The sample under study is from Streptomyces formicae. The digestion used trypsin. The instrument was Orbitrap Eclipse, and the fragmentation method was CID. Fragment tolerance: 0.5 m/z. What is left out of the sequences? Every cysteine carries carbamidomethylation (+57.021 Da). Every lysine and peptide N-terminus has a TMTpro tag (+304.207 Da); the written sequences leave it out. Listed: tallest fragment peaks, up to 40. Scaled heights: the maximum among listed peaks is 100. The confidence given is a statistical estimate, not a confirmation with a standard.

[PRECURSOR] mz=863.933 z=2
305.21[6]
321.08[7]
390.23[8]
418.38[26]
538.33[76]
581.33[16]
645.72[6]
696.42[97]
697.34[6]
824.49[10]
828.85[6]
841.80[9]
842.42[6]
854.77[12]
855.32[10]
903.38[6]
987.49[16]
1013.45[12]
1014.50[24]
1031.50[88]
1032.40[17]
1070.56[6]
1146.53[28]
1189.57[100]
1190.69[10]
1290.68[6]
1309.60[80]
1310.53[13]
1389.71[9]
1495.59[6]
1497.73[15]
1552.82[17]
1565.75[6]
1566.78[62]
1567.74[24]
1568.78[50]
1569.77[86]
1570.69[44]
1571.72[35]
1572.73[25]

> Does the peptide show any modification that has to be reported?
No, none to report.

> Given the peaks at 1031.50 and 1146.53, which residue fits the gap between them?
The two peaks differ by 115.03; this matches aspartate (D), residue mass 115.03.

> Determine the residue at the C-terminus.
That is arginine (R).

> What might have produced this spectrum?
LYDQYSDTVYR (high)

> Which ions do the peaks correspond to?
y2-NH3 at 321.08 | a1 at 390.23 | b1 at 418.38 | y4 at 538.33 | b2 at 581.33 | b3 at 696.42 | b3 M+1 at 697.34 | b4 at 824.49 | p-H2O++ at 854.77 | y7 at 903.38 | b5 at 987.49 | y8-H2O at 1013.45 | y8-NH3 at 1014.50 | y8 at 1031.50 | y8 M+1 at 1032.40 | y9 at 1146.53 | b7 at 1189.57 | b7 M+1 at 1190.69 | b8 at 1290.68 | y10 at 1309.60 | y10 M+1 at 1310.53 | b9 at 1389.71 | b10 at 1552.82

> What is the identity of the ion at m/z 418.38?
m/z 418.38 is labelled b1, which refers to the first residue (L), charge 1+.

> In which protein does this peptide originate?
Putative RNA polymerase sigma factor (KY5_4536c, A0A291QDJ5), residues 113 to 123; the same sequence is also encoded elsewhere (other genes: 1).

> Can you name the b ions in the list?
b1, b2, b3, b4, b5, b7, b8, b9 and b10.